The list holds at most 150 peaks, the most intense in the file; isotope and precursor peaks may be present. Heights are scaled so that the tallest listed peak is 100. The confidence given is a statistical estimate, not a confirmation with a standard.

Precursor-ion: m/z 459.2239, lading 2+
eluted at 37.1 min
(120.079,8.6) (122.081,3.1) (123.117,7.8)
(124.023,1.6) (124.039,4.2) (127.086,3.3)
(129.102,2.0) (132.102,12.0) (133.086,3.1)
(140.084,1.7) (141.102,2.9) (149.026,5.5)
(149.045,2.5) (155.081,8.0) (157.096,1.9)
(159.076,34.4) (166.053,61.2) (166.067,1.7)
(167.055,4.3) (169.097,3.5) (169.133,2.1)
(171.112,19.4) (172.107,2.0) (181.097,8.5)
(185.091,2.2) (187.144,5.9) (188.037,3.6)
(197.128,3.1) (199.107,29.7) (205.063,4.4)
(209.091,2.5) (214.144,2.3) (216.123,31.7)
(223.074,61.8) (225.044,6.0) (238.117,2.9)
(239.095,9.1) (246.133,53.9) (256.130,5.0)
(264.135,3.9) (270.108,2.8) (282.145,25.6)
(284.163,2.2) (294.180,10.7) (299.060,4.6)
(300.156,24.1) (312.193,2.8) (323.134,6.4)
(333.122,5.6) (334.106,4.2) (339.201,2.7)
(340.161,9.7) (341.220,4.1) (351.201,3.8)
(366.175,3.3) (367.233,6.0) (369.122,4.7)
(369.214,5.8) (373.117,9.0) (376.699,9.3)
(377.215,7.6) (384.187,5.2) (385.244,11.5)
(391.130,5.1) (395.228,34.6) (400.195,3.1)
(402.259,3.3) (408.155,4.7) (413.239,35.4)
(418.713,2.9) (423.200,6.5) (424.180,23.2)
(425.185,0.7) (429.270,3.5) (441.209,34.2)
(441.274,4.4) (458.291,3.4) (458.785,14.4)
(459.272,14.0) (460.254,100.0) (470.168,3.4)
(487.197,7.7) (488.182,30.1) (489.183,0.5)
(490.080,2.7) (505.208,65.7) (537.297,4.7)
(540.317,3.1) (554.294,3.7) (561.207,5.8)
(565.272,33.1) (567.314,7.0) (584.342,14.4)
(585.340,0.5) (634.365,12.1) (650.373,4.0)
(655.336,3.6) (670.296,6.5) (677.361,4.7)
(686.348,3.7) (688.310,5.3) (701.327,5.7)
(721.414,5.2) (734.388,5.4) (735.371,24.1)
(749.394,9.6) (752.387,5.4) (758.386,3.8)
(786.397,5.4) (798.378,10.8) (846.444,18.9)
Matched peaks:
505.208  y5
223.074  y2
166.053  y1
413.239  b4
395.228  b4-18
159.076  y2-64
441.209  y5-64
488.182  y5-17
199.107  b2
282.145  b3-18
300.156  b3
735.371  b8-17
171.112  a2
385.244  a4
798.378  y8-18
294.180  int. PTL-18
340.161  int. PGQG
181.097  b2-18
155.081  int. PG
567.314  b6
369.214  int. TLPG
701.327  y7-18
333.122  y3-18
752.387  b8
734.388  b8-18
391.130  y4-17
677.361  b7-18
408.155  y4
205.063  y2-18
167.055  y1 iso1
334.106  y3-17
554.294  y6-64
655.336  y7-64
127.086  int. PG-28
312.193  int. PTL
489.183  y5-17 iso1
Putative IDs:
1) TPTLPGQGM[Oxidation] - firm
Mods: oxidation on M9 | Chemical formula: C38H64N10O14S | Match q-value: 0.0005 | From protein: Myocyte-specific enhancer factor 2C (MEF2C, Q06413) | Taxon: Homo sapiens | Neutral mass: 916.433 Da

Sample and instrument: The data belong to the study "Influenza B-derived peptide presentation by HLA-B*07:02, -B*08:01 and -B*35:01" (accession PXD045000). Organism of origin: Homo sapiens. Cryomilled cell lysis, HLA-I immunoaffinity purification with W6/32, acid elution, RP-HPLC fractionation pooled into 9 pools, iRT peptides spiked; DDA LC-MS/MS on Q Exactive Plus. Sample conditions: strain: C1R.B*07:02; material: B-lymphoblastoid cells; genotype: transfected with HLA-B*07:02; treatment: uninfected; extract: HLA class I peptides immunopurified with W6/32 antibody; fraction: pool 2. No protease was used to prepare these peptides.